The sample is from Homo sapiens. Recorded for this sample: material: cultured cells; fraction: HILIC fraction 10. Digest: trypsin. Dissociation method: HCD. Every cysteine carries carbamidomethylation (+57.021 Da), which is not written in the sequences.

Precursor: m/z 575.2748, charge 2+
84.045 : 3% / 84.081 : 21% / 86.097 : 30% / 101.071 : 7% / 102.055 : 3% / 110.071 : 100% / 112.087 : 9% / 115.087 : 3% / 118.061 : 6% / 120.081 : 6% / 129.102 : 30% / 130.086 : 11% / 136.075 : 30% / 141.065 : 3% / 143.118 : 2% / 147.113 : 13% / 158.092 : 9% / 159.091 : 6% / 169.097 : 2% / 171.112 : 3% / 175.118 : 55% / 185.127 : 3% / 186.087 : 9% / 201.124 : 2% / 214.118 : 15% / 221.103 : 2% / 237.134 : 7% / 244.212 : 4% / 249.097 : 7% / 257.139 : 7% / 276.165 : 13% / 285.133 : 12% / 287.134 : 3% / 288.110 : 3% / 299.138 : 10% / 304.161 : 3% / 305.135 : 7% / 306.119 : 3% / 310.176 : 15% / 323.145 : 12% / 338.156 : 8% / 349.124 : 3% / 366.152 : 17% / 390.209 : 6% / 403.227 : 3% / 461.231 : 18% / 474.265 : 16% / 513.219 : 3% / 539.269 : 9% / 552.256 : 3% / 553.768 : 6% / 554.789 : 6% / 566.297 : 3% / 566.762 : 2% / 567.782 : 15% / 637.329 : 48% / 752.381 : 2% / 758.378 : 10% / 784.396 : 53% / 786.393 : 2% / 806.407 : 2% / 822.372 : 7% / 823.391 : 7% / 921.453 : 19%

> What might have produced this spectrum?
* (+43.01)-GQHFYAVER [99%]

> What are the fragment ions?
- imm. E-H2O, 84.045
- imm. Q, 101.071
- imm. E, 102.055
- imm. H, 110.071
- imm. R-NH3, 112.087
- imm. F, 120.081
- imm. Y, 136.075
- int AV-CO, 143.118
- y1-NH3, 158.092
- int AV, 171.112
- y1, 175.118
- int HF-CO, 257.139
- int HF, 285.133
- y2-NH3, 287.134
- y2, 304.161
- a3, 338.156
- b3-NH3, 349.124
- b3, 366.152
- y3, 403.227
- y7++, 461.231
- y4, 474.265
- b4, 513.219
- p-NH3++, 566.762
- y5, 637.329
- y6, 784.396
- y7, 921.453

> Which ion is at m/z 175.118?
The peak at m/z 175.118 belongs to y1, i.e. the last residue (R), charge 1+.

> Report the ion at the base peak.
Peak at m/z 110.071, assigned imm. H: the immonium ion of histidine.

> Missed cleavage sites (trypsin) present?
There are none.